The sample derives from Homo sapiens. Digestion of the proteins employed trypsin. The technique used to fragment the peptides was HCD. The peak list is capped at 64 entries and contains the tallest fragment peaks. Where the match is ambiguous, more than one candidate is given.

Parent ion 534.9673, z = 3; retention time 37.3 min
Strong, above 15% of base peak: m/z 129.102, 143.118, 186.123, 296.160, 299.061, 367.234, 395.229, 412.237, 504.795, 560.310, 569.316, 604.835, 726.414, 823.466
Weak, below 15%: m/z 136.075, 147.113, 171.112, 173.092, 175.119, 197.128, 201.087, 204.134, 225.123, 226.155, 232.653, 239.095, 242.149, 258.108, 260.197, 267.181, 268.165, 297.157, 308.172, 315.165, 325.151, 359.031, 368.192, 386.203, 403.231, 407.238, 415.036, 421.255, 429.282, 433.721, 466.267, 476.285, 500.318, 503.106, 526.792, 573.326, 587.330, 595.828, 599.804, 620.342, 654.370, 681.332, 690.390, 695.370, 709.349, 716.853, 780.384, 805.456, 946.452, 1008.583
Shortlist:
#1 (pyro)-QLAVAEGKPPEAPKGK - confident, 99%
Mods: cyclisation to pyroglutamate on the N-terminus; Monoisotopic mass: 1601.8777 Da; Share of listed intensity explained: 81%; Species: Homo sapiens; Observed mass: 1601.880 Da; Order not shown by the fragments: Q1-L2, P10-E11, P13-K14
Fragment assignments:
129.102	y1-H2O
143.118	internal-AV-CO
147.113	y1
171.112	internal-AV
173.092	internal-AE-CO
186.123	y2-H2O
197.128	a2
201.087	internal-AE
204.134	y2
225.123	b2
226.155	internal-KP
242.149	y5-NH3++
258.108	internal-AEG
268.165	a3
296.160	b3
297.157	internal-EGK-H2O
315.165	internal-EGK
367.234	a4
386.203	internal-AEGK
395.229	b4
403.231	y8-H2O++
412.237	y8++
429.282	y4
466.267	b5
476.285	y9++
500.318	y5
504.795	y10++
560.310	y11-H2O++
569.316	y11++
595.828	y12-H2O++
604.835	y12++
620.342	internal-PPEAPK
654.370	y13++
726.414	y7
805.456	y8-H2O
823.466	y8
1008.583	y10